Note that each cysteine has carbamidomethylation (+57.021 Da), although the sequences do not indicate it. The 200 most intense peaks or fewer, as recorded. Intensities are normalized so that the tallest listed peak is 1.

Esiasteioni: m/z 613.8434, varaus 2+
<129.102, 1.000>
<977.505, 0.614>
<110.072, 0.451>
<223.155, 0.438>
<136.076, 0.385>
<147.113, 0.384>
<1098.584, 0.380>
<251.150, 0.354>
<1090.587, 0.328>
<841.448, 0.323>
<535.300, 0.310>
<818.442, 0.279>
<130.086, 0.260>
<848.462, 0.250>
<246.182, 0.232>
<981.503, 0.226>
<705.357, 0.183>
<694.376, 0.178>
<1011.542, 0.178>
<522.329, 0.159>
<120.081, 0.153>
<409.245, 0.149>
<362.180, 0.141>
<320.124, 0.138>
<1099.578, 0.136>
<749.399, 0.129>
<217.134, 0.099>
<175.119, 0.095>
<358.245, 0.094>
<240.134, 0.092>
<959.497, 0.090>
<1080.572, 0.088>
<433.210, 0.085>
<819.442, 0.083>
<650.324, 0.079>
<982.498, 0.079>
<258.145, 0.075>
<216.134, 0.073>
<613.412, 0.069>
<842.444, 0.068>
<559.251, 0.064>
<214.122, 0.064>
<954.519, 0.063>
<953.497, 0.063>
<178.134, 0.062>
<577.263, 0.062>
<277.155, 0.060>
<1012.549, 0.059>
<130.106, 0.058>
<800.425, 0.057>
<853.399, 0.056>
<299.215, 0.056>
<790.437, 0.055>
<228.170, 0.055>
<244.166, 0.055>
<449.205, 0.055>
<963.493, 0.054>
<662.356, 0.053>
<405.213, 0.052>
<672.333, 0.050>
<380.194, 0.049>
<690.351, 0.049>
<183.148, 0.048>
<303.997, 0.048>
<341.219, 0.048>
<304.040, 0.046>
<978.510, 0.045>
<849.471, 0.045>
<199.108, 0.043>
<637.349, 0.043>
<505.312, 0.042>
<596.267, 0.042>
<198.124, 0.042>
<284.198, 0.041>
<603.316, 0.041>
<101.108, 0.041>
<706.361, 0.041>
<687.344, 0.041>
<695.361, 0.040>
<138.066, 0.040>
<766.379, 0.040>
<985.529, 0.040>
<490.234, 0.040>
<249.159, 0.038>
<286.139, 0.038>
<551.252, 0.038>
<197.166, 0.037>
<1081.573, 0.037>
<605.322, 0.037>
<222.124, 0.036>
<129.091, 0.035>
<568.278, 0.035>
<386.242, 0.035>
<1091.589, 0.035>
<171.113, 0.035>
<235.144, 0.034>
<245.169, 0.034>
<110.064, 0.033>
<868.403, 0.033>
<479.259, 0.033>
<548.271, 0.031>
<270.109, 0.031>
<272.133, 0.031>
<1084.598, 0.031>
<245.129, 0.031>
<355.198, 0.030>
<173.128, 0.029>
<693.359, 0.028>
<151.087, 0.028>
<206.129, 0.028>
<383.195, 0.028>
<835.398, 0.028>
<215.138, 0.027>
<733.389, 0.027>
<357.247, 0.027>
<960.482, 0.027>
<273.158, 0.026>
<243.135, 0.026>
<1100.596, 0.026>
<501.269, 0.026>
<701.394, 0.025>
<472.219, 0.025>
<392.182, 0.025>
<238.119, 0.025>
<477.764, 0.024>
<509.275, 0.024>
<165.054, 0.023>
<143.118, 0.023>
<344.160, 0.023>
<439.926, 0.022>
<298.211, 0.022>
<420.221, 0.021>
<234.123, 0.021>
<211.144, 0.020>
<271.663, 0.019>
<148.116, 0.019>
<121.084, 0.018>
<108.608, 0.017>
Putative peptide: KSGIFGDLYVK
Est. probability: 0.99
PTMs: none | Elemental formula: C58H91N13O16 | Monoisotopic mass: 1225.6707 Da | Mass error: +1.3 ppm | Explained intensity: 50% | Cleavages seen: 10 of 10 | From protein: Co-chaperone-curved DNA binding protein (cbpA, A0AAI8MLQ7) | Protein positions: 264-274 | Observed mass: 1225.672 Da | Residues whose order the peaks leave open: none
Interpreted peaks: [(101.108, "a1"), (120.081, "Imm-F"), (121.084, "Imm-F iso1"), (129.102, "y1-H2O"), (130.086, "y1-NH3"), (130.106, "y1-H2O iso1"), (136.076, "Imm-Y"), (147.113, "y1"), (148.116, "y1 iso1"), (198.124, "b2-H2O"), (199.108, "b2-NH3"), (216.134, "b2"), (228.170, "y2-H2O"), (240.134, "SGI-H2O internal"), (246.182, "y2"), (258.145, "SGI internal"), (273.158, "b3"), (286.139, "GDL internal"), (320.124, "FGD internal"), (358.245, "a4"), (386.242, "b4"), (392.182, "DLY internal"), (405.213, "SGIF internal"), (409.245, "y3"), (433.210, "IFGD internal"), (449.205, "GDLY internal"), (477.764, "y8^2+"), (522.329, "y4"), (637.349, "y5"), (687.344, "b7-H2O"), (694.376, "y6"), (705.357, "b7"), (706.361, "b7 iso1"), (800.425, "b8-H2O"), (818.442, "b8"), (819.442, "b8 iso1"), (841.448, "y7"), (842.444, "y7 iso1"), (963.493, "b9-H2O"), (981.503, "b9"), (982.498, "b9 iso1"), (1011.542, "y9"), (1012.549, "y9 iso1"), (1080.572, "b10"), (1081.573, "b10 iso1"), (1098.584, "y10"), (1099.578, "y10 iso1")]
Likely co-fragmented peptide: HLEVVDFVNR (2+), giving y1 175.119, b2 251.150, b3 380.194, b4 479.259, y4 535.300, y5 650.324, b6 693.359, y6 749.399, y7 848.462, y8 977.505, y9 1090.587

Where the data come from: Sample source (organism): Helicobacter cinaedi CCUG 18818 = ATCC BAA-847. Sample details: strain: ATCC BAA-847. Proteins were cut into peptides with trypsin. MS used: Q Exactive HF.